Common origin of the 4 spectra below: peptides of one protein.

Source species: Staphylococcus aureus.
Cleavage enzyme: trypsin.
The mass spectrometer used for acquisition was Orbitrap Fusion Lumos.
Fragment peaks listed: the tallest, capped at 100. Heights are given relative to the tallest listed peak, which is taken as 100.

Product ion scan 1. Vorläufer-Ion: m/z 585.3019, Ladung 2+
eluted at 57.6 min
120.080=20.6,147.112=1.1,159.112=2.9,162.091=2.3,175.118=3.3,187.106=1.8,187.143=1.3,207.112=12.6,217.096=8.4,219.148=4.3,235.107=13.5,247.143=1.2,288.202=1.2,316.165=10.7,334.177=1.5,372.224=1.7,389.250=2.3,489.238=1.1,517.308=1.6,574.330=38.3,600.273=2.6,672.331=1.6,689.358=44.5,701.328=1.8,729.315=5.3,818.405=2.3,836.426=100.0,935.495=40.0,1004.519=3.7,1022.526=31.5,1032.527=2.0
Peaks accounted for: 175.118: y1 +R, 288.202: y2 +I, 389.250: y3 +T, 517.308: y4 +Q, 574.330: y5 +G, 689.358: y6 +D, 836.426: y7 +F, 935.495: y8 +V, 1022.526: y9 +S, 235.107: b2 +FS, 334.177: b3 +V, 372.224: y3-17, 672.331: y6-17, 818.405: y7-18, 1004.519: y9-18, 217.096: b2-18, 316.165: b3-18, 207.112: a2, 159.112: internal SV-28, 187.106: internal SV, 219.148: internal VF-28, 247.143: internal VF, 120.080: imm F
Assignment: FSVFDGQTIR [secure, 99%]

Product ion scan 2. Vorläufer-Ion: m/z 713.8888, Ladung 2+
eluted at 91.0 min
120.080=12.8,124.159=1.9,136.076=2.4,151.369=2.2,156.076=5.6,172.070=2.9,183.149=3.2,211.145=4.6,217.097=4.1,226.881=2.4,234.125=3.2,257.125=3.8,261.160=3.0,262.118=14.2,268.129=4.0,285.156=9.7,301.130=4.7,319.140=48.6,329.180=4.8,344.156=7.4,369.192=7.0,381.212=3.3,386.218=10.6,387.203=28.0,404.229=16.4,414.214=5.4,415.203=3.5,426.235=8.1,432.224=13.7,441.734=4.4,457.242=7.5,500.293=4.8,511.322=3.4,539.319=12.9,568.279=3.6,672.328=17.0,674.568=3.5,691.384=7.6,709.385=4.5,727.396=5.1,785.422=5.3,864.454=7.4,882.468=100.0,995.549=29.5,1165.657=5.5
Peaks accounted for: 156.076: y1 +H, 257.125: y2 +T, 344.156: y3 +S, 457.242: y4 +L, 672.328: y6 +SQ, 785.422: y7 +I, 882.468: y8 +P, 441.734: y8^2+, 995.549: y9 +I, 1165.657: y11 +GI, 262.118: b2 +FN, 319.140: b3 +G, 432.224: b4 +I, 864.454: y8-18, 301.130: b3-18, 414.214: b4-18, 234.125: a2, 404.229: a4, 172.070: internal NG, 183.149: internal IP-28, 211.145: internal IP, 285.156: internal NGI, 329.180: internal ISQ, 426.235: internal PISQ, 539.319: internal PISQL, 120.080: imm F
Assignment: FNGIIPISQLSTH [secure, 99%]

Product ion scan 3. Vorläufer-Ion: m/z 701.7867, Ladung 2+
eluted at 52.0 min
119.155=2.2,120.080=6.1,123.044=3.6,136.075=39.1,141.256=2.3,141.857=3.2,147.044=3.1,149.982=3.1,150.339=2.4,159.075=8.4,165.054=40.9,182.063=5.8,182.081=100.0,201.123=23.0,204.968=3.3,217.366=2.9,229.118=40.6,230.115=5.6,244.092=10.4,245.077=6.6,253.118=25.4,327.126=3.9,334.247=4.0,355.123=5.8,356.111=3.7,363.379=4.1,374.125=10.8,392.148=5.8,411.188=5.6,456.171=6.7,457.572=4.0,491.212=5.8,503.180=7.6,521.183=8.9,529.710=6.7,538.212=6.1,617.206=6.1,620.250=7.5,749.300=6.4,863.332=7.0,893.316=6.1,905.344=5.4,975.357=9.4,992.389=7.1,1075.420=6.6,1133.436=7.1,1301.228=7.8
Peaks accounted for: 182.081: y1 +Y, 253.118: y2 +A, 411.188: y4 +TG, 229.118: b2 +VE, 491.212: b4 +FD, 620.250: b5 +E, 749.300: b6 +E, 863.332: b7 +N, 992.389: b8 +E, 975.357: b8-17, 1075.420: b9-18, 1133.436: b10-17, 201.123: a2, 159.075: internal TG, 230.115: internal TGA, 244.092: internal EN, 245.077: internal DE, 521.183: internal EFDE, 120.080: imm F, 136.075: imm Y
Assignment: VEFDEENETGAY [secure, 99%]

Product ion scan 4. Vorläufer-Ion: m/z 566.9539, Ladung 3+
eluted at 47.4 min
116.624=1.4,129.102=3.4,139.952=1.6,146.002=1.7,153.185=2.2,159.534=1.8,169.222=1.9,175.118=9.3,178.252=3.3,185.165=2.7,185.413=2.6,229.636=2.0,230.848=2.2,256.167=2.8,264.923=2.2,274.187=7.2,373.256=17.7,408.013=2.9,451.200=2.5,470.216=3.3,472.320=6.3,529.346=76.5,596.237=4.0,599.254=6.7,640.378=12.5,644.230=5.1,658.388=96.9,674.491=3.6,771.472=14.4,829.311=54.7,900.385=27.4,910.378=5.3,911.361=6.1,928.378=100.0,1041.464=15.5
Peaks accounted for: 175.118: y1 +R, 274.187: y2 +V, 373.256: y3 +V, 472.320: y4 +V, 529.346: y5 +G, 658.388: y6 +E, 771.472: y7 +I, 470.216: b4, 599.254: b5 +E, 829.311: b7 +N(+0.98)D, 928.378: b8 +V, 1041.464: b9 +I, 640.378: y6-18, 911.361: b8-17, 900.385: a8, 256.167: internal GVV
Assignment: GQFHEN(+0.98)DVIEGVVVR [probable, 95%]

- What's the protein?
  Small ribosomal subunit protein bS1 (rpsA, Q99U14).

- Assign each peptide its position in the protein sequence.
  FNGIIPISQLSTH (40-52), VEFDEENETGAY (74-85), FSVFDGQTIR (146-155), GQFHENDVIEGVVVR (274-288).

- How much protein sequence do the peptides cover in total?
  Coverage: 50 of 391 residues, 13%.